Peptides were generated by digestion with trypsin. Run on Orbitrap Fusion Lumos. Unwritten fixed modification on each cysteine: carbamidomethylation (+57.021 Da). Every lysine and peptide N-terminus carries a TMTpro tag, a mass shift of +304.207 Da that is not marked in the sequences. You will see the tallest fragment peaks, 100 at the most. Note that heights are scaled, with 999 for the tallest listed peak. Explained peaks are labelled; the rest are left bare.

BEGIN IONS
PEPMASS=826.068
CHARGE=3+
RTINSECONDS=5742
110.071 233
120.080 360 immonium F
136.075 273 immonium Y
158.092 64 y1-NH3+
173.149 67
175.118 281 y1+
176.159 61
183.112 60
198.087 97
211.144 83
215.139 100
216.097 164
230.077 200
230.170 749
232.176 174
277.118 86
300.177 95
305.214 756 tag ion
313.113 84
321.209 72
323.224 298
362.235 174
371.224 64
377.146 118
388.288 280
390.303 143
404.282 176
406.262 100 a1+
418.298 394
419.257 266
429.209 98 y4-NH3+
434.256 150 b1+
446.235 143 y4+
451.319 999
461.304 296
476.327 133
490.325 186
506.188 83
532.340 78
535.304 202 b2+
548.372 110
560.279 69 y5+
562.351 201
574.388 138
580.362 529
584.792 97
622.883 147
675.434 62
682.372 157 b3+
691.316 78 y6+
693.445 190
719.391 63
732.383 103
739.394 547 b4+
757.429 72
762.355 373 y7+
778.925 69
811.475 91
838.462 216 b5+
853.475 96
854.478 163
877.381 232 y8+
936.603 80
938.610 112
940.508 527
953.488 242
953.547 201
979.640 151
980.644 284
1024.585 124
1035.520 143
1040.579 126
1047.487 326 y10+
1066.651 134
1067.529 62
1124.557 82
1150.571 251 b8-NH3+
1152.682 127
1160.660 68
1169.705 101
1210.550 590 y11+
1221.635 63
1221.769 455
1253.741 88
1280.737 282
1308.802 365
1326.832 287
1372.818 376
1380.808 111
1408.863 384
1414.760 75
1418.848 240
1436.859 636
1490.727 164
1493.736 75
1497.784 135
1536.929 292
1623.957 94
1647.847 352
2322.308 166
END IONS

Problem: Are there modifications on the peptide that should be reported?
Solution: No modification to report.

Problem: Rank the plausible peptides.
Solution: ETFGVNNTVYGIDAMNPSSR, probable, 90%

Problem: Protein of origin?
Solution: Eukaryotic translation initiation factor 3 subunit J-A (Eif3j1, Q3UGC7), residues 137 to 156 (other genes whose proteins hold it: 2).

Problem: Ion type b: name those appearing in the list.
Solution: b1, b2, b3, b4 and b5.